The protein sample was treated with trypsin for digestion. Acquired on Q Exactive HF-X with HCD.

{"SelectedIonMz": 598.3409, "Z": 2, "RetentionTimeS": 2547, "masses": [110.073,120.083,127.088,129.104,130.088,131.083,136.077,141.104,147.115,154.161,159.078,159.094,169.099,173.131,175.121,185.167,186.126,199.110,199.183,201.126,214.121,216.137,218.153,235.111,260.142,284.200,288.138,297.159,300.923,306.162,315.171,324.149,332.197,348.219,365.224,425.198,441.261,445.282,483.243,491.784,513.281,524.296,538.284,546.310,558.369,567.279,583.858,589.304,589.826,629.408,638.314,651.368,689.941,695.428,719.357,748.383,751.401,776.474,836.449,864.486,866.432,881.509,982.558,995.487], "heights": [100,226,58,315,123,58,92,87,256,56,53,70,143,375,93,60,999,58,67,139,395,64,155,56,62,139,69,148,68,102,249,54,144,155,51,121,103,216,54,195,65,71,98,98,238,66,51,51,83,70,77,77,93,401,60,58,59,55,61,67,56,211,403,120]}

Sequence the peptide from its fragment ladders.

The precursor m/z of 598.3409 at charge 2+ translates to a neutral mass of 1194.667 Da.

The y-ion series, read from the C-terminus, with a start of 19.018 (water plus a proton):
y1 147.115: +128.097 = K
y2 218.153: +71.038 = A
y3 332.197: +114.044 = N
y4 445.282: +113.085 = L/I
y5 558.369: +113.087 = L/I
y6 695.428: +137.059 = H
y7 881.509: +186.081 = W
y8 982.558: +101.049 = T
Between the last y ion and the whole peptide (MH+): 213.12 = possibly G + R, or N + V (order not shown)

b ions, from the N-terminus, starting at a proton (1.007):
b2 214.121: +213.114 = possibly G + R, or N + V (order not shown)
b3 315.171: +101.050 = T
b5 638.314: +323.143 = possibly H + W (order not shown)
b6 751.401: +113.087 = L/I
b7 864.486: +113.085 = L/I
The gap from the last b ion to the whole peptide (MH+, less water) is 313.18, which corresponds to an open gap

These steps get as far as {213.114}TWHLLNAK, leaving the gaps open. L = Leu or Ile.

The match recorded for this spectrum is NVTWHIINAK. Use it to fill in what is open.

Gap 213.114 -> NV (213.111)
Peptide mass: 1194.651 Da (calculated).

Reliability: 99%
Peak annotations: 147.115 [y1], 218.153 [y2], 332.197 [y3], 445.282 [y4], 558.369 [y5], 695.428 [y6], 348.219 [y6²⁺], 881.509 [y7], 441.261 [y7²⁺], 982.558 [y8], 491.784 [y8²⁺], 214.121 [b2], 315.171 [b3], 638.314 [b5], 751.401 [b6], 864.486 [b7], 129.104 [y1-H2O], 130.088 [y1-NH3], 201.126 [y2-NH3], 297.159 [b3-H2O], 483.243 [b4-H2O], 186.126 [a2], 589.826 [precursor-NH3²⁺], 260.142 [internal-TW-CO], 288.138 [internal-TW], 324.149 [internal-WH], 425.198 [internal-TWH], 538.284 [internal-TWHI], 110.073 [H immonium], 159.094 [W immonium]